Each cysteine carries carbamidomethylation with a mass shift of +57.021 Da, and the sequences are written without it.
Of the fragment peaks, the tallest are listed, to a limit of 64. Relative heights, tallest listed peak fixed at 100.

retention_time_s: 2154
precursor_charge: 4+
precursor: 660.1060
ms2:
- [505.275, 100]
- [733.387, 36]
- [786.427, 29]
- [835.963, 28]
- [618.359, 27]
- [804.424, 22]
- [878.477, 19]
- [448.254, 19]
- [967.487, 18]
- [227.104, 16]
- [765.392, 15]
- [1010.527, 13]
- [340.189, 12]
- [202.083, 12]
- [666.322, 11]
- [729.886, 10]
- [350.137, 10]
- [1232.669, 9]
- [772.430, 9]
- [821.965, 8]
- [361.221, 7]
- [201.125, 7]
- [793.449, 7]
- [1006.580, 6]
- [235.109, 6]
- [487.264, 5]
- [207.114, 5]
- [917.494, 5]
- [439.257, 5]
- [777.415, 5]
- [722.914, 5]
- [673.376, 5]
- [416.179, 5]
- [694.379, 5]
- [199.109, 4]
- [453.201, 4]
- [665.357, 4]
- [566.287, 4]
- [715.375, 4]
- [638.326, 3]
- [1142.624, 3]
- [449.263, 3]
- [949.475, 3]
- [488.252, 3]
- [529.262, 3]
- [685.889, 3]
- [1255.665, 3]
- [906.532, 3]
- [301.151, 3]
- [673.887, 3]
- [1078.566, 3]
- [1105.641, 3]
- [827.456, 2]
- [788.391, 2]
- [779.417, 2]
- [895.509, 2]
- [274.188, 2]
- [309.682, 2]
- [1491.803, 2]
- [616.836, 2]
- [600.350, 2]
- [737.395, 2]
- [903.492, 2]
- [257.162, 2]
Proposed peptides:
1. SNVDLHVLKPEPELVYADLGSSVR | 0.99
Modified residues: none
Chemical formula: C117H189N31O38
Theoretical neutral mass: 2636.3810 Da
Explained intensity: 86%
Backbone bonds with an ion: 19 of 23
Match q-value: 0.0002
Observed mass: 2636.395 Da
Order not fixed by the main ion series: S1-N2, P10-E11, P12-E13, V23-R24
Peaks accounted for:
505.275 y5
733.387 y7
786.427 b14^2
835.963 b15^2
618.359 y6
804.424 y8
878.477 b8
448.254 y4
967.487 y9
227.104 internal PE
765.392 b7
1010.527 b18^2
340.189 internal PEL
202.083 b2
666.322 b6
729.886 b13^2
350.137 internal YAD
1232.669 b11
361.221 y3
1006.580 b9
235.109 internal YA
487.264 y5-H2O
207.114 internal YA-CO
917.494 b16^2
439.257 internal PELV
416.179 b4
199.109 internal PE-CO
453.201 internal PEPE
665.357 internal PEPELV
566.287 internal PEPEL
715.375 y7-H2O
638.326 a6
949.475 y9-H2O
488.252 y5-NH3
529.262 b5
301.151 b3
827.456 b15-NH3^2
274.188 y2
309.682 y6^2
616.836 b11^2
600.350 y6-H2O
737.395 a7
257.162 y2-NH3

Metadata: Sample origin: Equus caballus. The sample: material: airway mucus from bronchoalveolar lavage fluid; extract: Alcian Blue precipitated mucus pellet, FASP tryptic digest. Proteins were proteolysed with trypsin. Spectra were recorded on Q Exactive HF using HCD fragmentation.